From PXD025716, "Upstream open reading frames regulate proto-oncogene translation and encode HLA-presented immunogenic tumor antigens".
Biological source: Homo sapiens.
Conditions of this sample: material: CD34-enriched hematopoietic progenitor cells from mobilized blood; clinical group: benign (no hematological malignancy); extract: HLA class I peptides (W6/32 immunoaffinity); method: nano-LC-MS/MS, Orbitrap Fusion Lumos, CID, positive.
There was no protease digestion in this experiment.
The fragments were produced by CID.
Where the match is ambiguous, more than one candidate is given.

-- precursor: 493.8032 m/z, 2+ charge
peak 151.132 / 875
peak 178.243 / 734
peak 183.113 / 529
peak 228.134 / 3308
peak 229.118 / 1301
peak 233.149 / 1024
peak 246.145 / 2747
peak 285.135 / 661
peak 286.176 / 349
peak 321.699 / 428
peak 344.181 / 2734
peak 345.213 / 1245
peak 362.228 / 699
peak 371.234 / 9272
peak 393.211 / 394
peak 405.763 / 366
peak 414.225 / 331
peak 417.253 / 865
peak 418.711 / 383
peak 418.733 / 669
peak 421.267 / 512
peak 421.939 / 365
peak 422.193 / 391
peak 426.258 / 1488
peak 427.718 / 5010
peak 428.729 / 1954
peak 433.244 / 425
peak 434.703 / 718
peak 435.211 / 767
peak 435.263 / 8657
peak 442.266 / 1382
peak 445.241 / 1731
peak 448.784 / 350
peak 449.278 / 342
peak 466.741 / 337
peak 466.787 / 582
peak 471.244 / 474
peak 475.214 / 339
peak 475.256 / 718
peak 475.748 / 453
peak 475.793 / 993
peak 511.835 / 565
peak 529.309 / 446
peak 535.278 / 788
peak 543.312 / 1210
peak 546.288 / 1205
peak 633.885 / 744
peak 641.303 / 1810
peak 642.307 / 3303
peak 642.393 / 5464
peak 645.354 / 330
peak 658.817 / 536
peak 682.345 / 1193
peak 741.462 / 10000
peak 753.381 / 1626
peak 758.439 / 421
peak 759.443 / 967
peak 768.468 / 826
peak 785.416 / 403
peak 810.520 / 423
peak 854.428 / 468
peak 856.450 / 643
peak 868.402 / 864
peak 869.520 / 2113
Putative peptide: RLASTLVQV (99%)
Mods: none
Molecular formula: C43H79N13O13
Theoretical neutral mass: 985.5920 Da
Mass error: -0.2 ppm
Bond coverage: 4 of 8
Organism: Homo sapiens
Observed mass: 985.592 Da
Residues the ladder does not order: R1-T5
Fragment assignments: 228.13: y2-H2O, 229.12: y2-NH3, 246.15: y2, 321.70: b6++, 345.21: y3, 362.23: b7-H2O++, 371.23: b7++, 426.26: b8-H2O++, 435.26: b8++, 442.27: internal TLVQ, 529.31: b5, 642.39: b6, 741.46: b7, 869.52: b8